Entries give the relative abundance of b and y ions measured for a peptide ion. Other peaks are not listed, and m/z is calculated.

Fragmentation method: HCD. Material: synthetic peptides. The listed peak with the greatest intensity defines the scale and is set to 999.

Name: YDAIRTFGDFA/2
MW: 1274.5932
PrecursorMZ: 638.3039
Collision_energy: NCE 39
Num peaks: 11
237.123 270 y2
279.098 490 b2
350.135 280 b3
619.320 130 b5
720.367 40 b6
813.389 140 y7
924.457 40 b8
926.473 120 y8
997.510 260 y9
1039.484 999 b9
1112.537 190 y10

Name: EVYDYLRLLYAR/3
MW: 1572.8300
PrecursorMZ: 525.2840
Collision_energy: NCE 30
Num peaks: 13
175.119 30 y1
229.118 40 b2
246.156 10 y2
396.248 70 y6^2
409.219 90 y3
452.790 150 y7^2
522.303 30 y4
534.322 529 y8^2
583.316 30 b9^2
591.835 729 y9^2
635.388 30 y5
673.367 999 y10^2
722.901 50 y11^2

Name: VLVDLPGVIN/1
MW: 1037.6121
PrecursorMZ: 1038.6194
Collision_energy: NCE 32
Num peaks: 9
213.160 240 b2
246.145 80 y2
312.228 50 b3
427.255 340 b4
499.287 999 y5
540.339 80 b5
612.372 60 y6
694.413 100 b7
793.482 80 b8